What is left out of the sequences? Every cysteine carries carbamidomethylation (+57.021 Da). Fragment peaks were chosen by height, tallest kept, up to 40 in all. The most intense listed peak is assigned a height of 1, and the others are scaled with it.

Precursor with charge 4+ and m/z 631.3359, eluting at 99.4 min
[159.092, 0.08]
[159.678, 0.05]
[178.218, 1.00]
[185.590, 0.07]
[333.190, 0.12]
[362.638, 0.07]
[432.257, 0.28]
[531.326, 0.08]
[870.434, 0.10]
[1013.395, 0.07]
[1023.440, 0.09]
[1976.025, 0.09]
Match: NLSK(+114.04)ILPALCHDITDWVVGTR [low]
Precursor neutral mass: 2521.314 Da
Peak assignments:
* 159.092 = Imm-W
* 333.190 = y3
* 432.257 = y4
* 531.326 = y5
* 870.434 = y15^2

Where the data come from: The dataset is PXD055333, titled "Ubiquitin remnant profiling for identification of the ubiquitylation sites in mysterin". Organism: Homo sapiens. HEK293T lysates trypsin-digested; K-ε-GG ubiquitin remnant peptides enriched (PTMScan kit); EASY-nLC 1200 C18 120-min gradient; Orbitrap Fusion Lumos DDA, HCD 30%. The sample: strain: HEK293T; material: cells; genotype: mysterin RING finger mutant (H4014N) overexpression; extract: K-ε-GG ubiquitin remnant peptide enrichment. The peptides come from proteins digested with trypsin. Spectra were recorded on Orbitrap Fusion Lumos using HCD fragmentation.